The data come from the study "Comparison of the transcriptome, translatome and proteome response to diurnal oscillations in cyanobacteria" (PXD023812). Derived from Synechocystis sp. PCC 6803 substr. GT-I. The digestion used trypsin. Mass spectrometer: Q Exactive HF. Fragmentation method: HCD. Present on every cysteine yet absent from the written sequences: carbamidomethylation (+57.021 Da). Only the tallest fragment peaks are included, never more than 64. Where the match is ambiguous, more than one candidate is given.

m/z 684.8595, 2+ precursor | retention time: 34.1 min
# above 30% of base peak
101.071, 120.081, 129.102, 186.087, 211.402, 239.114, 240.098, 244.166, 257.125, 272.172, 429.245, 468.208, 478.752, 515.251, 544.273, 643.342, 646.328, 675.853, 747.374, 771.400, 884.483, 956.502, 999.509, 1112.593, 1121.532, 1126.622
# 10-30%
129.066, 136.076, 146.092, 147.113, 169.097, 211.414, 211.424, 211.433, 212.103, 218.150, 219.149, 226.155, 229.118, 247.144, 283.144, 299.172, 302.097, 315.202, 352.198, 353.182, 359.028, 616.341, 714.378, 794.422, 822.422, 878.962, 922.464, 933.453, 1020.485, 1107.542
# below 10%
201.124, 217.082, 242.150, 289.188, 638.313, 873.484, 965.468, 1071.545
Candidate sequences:
#1 QQIDLGAVN(deam)NAPK [secure]
Molecular formula: C58H97N17O21
Mass error: -0.0 ppm
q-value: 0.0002
Labelled peaks: a1 (101.07), internal-GA (129.07), y1-18 (129.10), y1 (147.11), internal-AP (169.10), internal-NA (186.09), internal-ID-28 (201.12), y2-18 (226.16), internal-ID (229.12), b2-18 (239.11), b2-17 (240.10), internal-QI (242.15), y2 (244.17), b2 (257.13), y3 (315.20), b3-18 (352.20), b3-17 (353.18), y4 (429.25), b4-17 (468.21), y5 (544.27), b6-17 (638.31), y6 (643.34), prec-18^2 (675.85), y7 (714.38), y8 (771.40), y9 (884.48), b9-18 (922.46), y10 (999.51), b11-18 (1107.54), y11 (1112.59)